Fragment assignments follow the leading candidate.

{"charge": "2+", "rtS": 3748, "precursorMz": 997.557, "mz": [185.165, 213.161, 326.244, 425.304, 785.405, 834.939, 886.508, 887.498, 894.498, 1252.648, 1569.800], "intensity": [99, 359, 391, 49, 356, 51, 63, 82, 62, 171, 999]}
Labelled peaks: 894.50 -> y8; 1252.65 -> y12; 1569.80 -> y15 +PGY; 785.41 -> y15++; 834.94 -> y16++ +V; 213.16 -> b2 +VI; 326.24 -> b3 +I; 185.17 -> a2
Top hit: VIIVPGYGMAVAQAQHALR (prob. 90%)
Share of listed intensity explained: 93%; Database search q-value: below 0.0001; Protein's organism: Brucella abortus; Neutral mass: 1993.099 Da; Order taken from the database: V1-I2, P5-Y7, G8-V11, A12-R19

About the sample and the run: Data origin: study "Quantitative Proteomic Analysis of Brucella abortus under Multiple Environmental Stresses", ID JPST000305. Sample source (organism): Brucella abortus. Protease: trypsin. What were the spectra measured on? Q Exactive.